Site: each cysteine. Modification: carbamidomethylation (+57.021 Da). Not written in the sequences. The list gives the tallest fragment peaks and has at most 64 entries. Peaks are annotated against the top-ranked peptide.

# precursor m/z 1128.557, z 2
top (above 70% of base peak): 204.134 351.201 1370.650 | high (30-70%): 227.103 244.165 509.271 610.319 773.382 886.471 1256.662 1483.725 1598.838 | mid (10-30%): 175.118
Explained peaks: y2+ at 204.134; int. PE at 227.103; y3+ at 351.201; y5+ at 509.271; y6+ at 610.319; y7+ at 773.382; y8+ at 886.471; y11+ at 1256.662; b13+ at 1370.650; b14+ at 1483.725; y15+ at 1598.838
Sequences that fit:
1. GTPELCGVADRVDIYTGTFGK (confidence 90%)
Formula: C98H154N26O33S; Cleavages seen: 8 of 20; Observed mass: 2255.099 Da; Stretches of unproven order: G1-C6, G7-D10, R11-D13, G17-T18, G20-K21

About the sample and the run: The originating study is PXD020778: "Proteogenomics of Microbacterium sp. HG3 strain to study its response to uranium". The sample is from Microbacterium sp. Sample details: strain: HG3. Proteins were digested with trypsin. The peptides were measured on Q Exactive HF.